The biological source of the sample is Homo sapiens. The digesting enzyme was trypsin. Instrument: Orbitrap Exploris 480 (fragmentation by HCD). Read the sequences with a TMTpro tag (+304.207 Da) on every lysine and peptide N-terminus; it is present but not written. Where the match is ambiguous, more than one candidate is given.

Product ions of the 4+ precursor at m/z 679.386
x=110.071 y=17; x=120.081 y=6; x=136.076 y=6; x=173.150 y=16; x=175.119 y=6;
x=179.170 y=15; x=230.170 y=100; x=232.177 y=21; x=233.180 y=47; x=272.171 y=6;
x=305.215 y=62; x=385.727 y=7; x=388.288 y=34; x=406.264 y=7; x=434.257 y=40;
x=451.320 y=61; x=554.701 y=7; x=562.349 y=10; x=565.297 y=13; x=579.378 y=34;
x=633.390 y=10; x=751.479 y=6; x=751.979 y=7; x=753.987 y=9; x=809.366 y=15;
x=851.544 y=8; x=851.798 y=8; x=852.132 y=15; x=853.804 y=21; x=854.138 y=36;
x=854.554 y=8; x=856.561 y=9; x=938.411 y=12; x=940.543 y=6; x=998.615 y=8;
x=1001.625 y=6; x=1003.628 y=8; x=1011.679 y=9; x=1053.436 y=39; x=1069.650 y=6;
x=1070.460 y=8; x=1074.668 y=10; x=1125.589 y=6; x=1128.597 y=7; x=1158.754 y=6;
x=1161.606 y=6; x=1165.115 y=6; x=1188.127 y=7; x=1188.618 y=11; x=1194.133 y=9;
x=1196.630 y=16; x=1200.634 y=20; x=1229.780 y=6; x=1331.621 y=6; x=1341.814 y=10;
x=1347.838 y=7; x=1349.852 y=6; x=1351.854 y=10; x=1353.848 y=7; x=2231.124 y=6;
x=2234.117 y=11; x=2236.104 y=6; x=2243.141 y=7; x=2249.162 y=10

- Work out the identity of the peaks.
  y1 = 451.320 | y2 = 579.378 | y3 = 1011.679 | y4 = 1158.754 | y5 = 1229.780 | y6+++ = 554.701 | b1 = 434.257 | b2 = 565.297 | b4 = 809.366 | b5 = 938.411 | b6 = 1053.436 | y2-NH3 = 562.349 | a1 = 406.264 | immonium F = 120.081 | whole tag = 305.215

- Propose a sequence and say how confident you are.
  EMDEEDKAFKQK, firm, 99%

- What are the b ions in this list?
  b1, b2, b4, b5 and b6.

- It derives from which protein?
  Translation machinery-associated protein 7 (TMA7, Q9Y2S6), residues 21 to 32.

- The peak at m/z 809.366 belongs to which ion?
  The m/z 809.366 peak is b4, meaning the first 4 residues (EMDE), charge 1+.

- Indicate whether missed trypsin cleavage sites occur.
  Yes, 2; the enzyme did not cut after K7 and K10.